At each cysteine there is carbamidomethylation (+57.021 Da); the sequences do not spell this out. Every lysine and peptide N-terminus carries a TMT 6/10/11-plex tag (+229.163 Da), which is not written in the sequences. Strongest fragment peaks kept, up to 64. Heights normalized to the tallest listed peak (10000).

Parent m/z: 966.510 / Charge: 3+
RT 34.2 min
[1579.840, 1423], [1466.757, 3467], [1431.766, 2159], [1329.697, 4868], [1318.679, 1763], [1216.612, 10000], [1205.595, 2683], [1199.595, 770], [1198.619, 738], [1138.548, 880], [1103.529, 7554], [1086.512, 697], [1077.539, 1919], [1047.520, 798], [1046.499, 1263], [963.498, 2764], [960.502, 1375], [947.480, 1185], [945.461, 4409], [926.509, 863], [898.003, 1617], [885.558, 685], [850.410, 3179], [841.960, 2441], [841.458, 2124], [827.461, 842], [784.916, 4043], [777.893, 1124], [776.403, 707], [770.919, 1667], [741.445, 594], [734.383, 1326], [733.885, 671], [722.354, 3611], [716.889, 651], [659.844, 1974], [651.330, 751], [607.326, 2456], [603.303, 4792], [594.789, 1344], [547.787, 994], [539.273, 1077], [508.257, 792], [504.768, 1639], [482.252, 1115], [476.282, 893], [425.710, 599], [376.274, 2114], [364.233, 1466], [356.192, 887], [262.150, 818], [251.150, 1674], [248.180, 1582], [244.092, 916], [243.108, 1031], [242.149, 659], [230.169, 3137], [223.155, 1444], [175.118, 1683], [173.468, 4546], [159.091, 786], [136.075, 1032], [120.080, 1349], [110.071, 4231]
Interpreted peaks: 175.118 is y1 | 262.150 is y2 | 476.282 is y4 | 945.461 is y8 | 1046.499 is y9 | 1103.529 is y10 | 1216.612 is y11 | 1329.697 is y12 | 1466.757 is y13 | 733.885 is y13++ | 1579.840 is y14 | 508.257 is b2 | 607.326 is b3 | 722.354 is b4 | 850.410 is b5 | 963.498 is b6 | 1077.539 is b7 | 1205.595 is b8 | 1318.679 is b9 | 1431.766 is b10 | 784.916 is b11++ | 841.458 is b12++ | 898.003 is b13++ | 926.509 is b14++ | 1086.512 is y10-NH3 | 1199.595 is y11-NH3 | 776.403 is b11-NH3++ | 960.502 is parent-H2O+++ | 223.155 is internal-LH-CO | 242.149 is internal-QL | 243.108 is internal-NQ | 244.092 is internal-DQ | 251.150 is internal-LH | 356.192 is internal-QLN | 364.233 is internal-ILH | 110.071 is Imm-H | 136.075 is Imm-Y | 230.169 is intact tag | 841.960 is b12++ isotope
Rank 1: DYVDQLNQILHILGTPNEETLSR
Chance of being right: 99%
Also possible: nothing close
PTMs: only the fixed ones
Calculated monoisotopic mass: 2896.5133 Da
Bonds covered: 17 of 22
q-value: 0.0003
Taxon: Chaetomium thermophilum
Order taken from the database: D1-Y2, P16-E19, T20-L21

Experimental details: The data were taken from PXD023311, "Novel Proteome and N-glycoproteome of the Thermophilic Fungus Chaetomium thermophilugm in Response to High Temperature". The analysed material came from Thermochaetoides thermophila. The protein sample was treated with trypsin for digestion. Instrument: Q Exactive Plus; fragmentation: HCD.